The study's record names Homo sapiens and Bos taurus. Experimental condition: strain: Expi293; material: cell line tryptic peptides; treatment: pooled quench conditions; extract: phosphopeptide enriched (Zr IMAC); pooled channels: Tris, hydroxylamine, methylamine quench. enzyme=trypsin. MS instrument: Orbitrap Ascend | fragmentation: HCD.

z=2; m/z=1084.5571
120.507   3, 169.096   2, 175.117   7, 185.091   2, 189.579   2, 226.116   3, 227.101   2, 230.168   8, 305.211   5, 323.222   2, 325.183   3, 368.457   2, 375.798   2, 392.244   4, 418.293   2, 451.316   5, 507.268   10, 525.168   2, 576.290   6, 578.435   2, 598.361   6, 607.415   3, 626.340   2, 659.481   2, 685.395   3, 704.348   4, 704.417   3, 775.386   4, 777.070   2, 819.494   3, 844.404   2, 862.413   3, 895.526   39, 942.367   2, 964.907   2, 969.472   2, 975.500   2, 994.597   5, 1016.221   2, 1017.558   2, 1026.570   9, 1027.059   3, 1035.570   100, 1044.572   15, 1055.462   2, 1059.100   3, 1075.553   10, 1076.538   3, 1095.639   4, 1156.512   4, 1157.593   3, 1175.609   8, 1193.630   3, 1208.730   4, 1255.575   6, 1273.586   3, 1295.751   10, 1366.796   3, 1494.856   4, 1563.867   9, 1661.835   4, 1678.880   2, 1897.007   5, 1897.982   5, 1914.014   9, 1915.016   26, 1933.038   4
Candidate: [TMTpro]-SDS[Phospho]QASLTVPLSPQVVR
Conf.: firm
PTMs: a TMTpro tag on the N-terminus and phosphorylation on S3
Elemental formula: C84[13C]7H156N23[15N]2O33P
Precursor mass error: -9.9 ppm
Explained intensity: 67%
Bond coverage: 12 of 16
Neutral mass: 2167.100 Da
Matched peaks: [(175.117, "y1"), (185.091, "int. SP"), (226.116, "int. PQ"), (305.211, "intact tag"), (325.183, "int. PQV"), (392.244, "b1"), (507.268, "b2"), (576.290, "b3-98"), (598.361, "y5"), (685.395, "y6"), (704.348, "b4-98"), (775.386, "b5-98"), (862.413, "b6-98"), (895.526, "y8"), (942.367, "b6-18"), (975.500, "b7-98"), (994.597, "y9"), (1035.570, "precursor-98^2"), (1055.462, "b7-18"), (1075.553, "precursor-18^2"), (1076.538, "b8-98"), (1095.639, "y10"), (1156.512, "b8-18"), (1175.609, "b9-98"), (1208.730, "y11"), (1255.575, "b9-18"), (1273.586, "b9"), (1295.751, "y12"), (1366.796, "y13"), (1494.856, "y14"), (1563.867, "y15-98"), (1661.835, "y15"), (1678.880, "y16-98")]